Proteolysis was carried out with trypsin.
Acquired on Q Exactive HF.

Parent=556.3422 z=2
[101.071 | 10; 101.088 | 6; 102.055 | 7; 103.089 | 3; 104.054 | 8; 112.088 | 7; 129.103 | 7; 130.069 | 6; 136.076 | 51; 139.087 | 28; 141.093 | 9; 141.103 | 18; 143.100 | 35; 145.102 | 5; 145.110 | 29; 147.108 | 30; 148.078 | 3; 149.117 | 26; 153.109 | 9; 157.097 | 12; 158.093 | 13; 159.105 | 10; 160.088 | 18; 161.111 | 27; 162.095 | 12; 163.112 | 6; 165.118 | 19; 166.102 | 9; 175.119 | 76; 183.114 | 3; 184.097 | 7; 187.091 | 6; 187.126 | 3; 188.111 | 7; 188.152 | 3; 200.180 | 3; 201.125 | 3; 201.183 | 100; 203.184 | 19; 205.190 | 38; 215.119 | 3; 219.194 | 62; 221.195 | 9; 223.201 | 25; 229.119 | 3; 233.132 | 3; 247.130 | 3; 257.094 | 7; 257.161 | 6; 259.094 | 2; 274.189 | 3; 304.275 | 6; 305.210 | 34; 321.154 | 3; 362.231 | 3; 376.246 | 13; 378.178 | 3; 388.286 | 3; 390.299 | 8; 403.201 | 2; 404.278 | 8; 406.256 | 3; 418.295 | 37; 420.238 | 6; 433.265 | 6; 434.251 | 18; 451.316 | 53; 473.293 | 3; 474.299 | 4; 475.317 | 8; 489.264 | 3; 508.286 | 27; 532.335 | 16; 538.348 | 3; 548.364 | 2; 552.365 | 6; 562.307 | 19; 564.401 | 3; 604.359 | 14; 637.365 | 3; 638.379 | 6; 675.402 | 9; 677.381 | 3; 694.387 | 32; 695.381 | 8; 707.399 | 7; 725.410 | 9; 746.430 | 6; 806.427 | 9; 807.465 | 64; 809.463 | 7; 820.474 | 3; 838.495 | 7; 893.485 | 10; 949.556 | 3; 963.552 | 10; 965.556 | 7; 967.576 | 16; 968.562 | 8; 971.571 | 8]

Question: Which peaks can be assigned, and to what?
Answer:
  175.119 y(1)
  274.189 y(2)
  474.299 y(4)
  637.365 y(5)
  694.387 y(6)
  418.295 b(1)
  475.317 b(2)
  638.379 b(3)
  725.410 b(4)
  838.495 b(5)
  158.093 y(1)-NH3
  257.161 y(2)-NH3
  707.399 b(4)-H2O
  390.299 a(1)
  112.088 imm R-NH3
  136.076 imm Y
  305.210 tag ion

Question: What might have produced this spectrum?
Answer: [iTRAQ8plex]-LGYSLVR
Est. probability: 0.98